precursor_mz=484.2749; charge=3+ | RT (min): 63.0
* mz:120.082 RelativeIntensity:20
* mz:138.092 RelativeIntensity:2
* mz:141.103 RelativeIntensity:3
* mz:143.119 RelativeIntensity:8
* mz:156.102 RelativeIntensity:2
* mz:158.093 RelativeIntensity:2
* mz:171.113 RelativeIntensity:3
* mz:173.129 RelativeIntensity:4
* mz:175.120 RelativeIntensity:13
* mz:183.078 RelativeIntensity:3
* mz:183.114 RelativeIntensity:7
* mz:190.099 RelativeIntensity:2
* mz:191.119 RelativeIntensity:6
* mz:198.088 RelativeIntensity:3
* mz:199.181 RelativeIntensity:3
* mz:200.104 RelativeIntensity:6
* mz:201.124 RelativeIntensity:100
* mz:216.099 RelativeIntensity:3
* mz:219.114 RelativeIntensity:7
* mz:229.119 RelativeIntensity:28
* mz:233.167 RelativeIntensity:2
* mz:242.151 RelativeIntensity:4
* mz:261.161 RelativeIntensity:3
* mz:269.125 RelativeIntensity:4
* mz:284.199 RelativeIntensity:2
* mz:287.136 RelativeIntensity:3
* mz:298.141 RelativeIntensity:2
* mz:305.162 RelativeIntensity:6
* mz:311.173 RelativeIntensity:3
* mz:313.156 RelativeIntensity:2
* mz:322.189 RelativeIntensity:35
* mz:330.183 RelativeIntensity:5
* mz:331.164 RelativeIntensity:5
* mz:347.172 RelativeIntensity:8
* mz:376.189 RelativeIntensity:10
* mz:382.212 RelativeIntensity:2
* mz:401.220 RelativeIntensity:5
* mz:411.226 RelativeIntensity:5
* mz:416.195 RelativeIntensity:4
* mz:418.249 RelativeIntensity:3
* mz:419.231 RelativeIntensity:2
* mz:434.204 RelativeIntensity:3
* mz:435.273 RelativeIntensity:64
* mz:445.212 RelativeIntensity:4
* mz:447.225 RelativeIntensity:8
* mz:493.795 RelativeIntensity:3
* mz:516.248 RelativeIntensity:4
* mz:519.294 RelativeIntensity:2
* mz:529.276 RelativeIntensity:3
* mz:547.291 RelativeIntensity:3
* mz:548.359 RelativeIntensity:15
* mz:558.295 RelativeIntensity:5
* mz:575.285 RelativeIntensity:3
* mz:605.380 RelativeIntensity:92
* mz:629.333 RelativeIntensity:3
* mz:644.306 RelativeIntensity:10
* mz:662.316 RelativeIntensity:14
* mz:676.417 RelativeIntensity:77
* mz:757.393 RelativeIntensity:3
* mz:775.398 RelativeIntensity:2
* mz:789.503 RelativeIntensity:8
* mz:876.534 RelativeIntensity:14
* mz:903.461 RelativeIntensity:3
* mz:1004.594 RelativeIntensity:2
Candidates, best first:
1. DLFAQSLAGLLFR, probability 99%
Chemical formula: C68H107N17O18; Theoretical neutral mass: 1449.7980 Da; Mass error: +3.4 ppm; Cleavages seen: 11 of 12; Protein match: Ral GTPase-activating protein subunit alpha-2 (RALGAPA2, Q2PPJ7); Location: 588-600; Organism: Homo sapiens; Neutral mass: 1449.803 Da; Residues whose order the peaks leave open: D1-L2
Marked peaks: imm. F (120.082), GL-CO internal (143.119), y1-NH3+ (158.093), GL internal (171.113), y1+ (175.120), FA-CO internal (191.119), QS-H2O internal (198.088), AQ internal (200.104), a2+ (201.124), QS internal (216.099), FA internal (219.114), b2+ (229.119), LF-CO internal (233.167), LAG internal (242.151), LF internal (261.161), AQS-H2O internal (269.125), GLL internal (284.199), AQS internal (287.136), y2-NH3+ (305.162), y2+ (322.189), FAQ internal (347.172), b3+ (376.189), y3-NH3+ (418.249), a4+ (419.231), FAQS internal (434.204), y3+ (435.273), b4+ (447.225), y9-H2O++ (493.795), a5+ (547.291), y4+ (548.359), b5+ (575.285), y5+ (605.380), b6-H2O+ (644.306), b6+ (662.316), y6+ (676.417), b7-H2O+ (757.393), b7+ (775.398), y7+ (789.503), y8+ (876.534), b9+ (903.461), y9+ (1004.594)

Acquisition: The biological material was derived from Homo sapiens. Proteolytic enzyme: trypsin. Fragmentation = HCD.